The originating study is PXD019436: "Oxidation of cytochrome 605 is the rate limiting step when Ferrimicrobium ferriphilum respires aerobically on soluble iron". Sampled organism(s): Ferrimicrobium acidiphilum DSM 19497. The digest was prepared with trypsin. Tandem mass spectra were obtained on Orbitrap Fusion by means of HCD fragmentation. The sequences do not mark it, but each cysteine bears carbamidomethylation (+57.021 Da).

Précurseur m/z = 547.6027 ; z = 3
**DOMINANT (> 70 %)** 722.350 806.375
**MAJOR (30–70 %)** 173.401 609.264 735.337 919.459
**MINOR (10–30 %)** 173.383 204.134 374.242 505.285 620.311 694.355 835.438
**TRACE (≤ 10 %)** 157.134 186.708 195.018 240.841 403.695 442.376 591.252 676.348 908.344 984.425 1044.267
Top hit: EHDLGGILADDMGLGK
Assignment confidence: 0.99
Mods: none
Explained intensity: 82%
Cleavages seen: 8 of 15
Protein: RNA polymerase-associated protein RapA (FEAC_10560, A0A0D8FVH5)
Location: 642-657
Protein's organism: Ferrimicrobium acidiphilum
Assignments: y2 at 204.134, y4 at 374.242, y8^2 at 403.695, y5 at 505.285, b6-18 at 591.252, b6 at 609.264, y6 at 620.311, a7 at 694.355, b7 at 722.350, y7 at 735.337, y8 at 806.375, b8 at 835.438, y9 at 919.459